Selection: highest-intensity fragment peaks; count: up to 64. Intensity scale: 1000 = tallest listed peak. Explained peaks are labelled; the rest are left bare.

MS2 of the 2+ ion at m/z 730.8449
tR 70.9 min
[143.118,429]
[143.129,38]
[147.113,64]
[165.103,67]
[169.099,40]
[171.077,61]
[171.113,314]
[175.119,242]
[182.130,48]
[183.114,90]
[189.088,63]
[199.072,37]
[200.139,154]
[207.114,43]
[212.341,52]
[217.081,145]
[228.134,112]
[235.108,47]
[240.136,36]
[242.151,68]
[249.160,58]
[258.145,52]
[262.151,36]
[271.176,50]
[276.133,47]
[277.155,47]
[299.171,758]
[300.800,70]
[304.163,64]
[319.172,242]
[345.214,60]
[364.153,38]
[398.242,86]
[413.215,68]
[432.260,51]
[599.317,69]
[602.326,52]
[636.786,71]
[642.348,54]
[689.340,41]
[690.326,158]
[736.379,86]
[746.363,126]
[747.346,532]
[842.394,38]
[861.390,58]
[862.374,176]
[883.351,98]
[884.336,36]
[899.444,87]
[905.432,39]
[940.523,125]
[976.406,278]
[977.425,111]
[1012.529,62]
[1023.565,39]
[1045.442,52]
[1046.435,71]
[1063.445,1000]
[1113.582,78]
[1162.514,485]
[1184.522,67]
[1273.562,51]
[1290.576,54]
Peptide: no peptide assigned
Neutral mass: 1459.675 Da

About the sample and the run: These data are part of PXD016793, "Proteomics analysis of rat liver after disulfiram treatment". Sample source (organism): Rattus norvegicus. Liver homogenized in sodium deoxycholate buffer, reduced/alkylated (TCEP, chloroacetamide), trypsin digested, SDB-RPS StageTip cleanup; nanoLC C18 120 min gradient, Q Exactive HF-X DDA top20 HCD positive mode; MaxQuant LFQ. Enzyme: trypsin. Fragmented using HCD.